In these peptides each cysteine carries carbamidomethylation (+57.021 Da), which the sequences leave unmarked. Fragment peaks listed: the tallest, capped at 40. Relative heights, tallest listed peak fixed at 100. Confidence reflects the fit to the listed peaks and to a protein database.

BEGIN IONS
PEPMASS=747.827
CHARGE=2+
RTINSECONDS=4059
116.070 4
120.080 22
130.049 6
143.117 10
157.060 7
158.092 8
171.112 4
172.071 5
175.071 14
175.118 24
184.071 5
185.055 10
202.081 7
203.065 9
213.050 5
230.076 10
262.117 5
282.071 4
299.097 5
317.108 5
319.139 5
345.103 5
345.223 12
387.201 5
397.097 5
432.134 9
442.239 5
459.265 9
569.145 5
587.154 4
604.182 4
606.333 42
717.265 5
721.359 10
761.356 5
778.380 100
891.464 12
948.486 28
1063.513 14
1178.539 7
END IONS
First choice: DSNDDGIGDFNGIR
Confidence in the match: 0.99
Other contenders: none in contention
PTMs: none
Elemental formula: C60H91N19O26
Monoisotopic mass: 1493.6383 Da
Matched intensity: 91%
Backbone bonds with an ion: 11 of 13
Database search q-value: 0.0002
Labelled peaks: 120.080 = imm(F); 143.117 = int(GI-CO); 158.092 = y1-NH3; 171.112 = int(GI); 172.071 = int(NG); 175.071 = a2; 175.118 = y1; 184.071 = int(SN-H2O); 185.055 = b2-H2O; 202.081 = int(SN); 203.065 = b2; 230.076 = int(ND); 262.117 = int(FN); 299.097 = b3-H2O; 317.108 = b3; 319.139 = int(FNG); 345.103 = int(NDD); 345.223 = y3; 432.134 = b4; 442.239 = y4-NH3; 459.265 = y4; 587.154 = b6-NH3; 604.182 = b6; 606.333 = y5; 717.265 = b7; 721.359 = y6; 761.356 = y7-NH3; 778.380 = y7; 891.464 = y8; 948.486 = y9; 1063.513 = y10; 1178.539 = y11

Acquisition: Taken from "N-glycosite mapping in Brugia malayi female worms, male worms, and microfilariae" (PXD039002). Taxonomy: Brugia malayi. The sample: material: microfilariae; time: microfilariae; treatment: PNGase F deglycosylation in 18O water; extract: total tryptic peptides (no enrichment). The digestion used trypsin. Fragmentation was carried out by HCD, with Q Exactive as the instrument.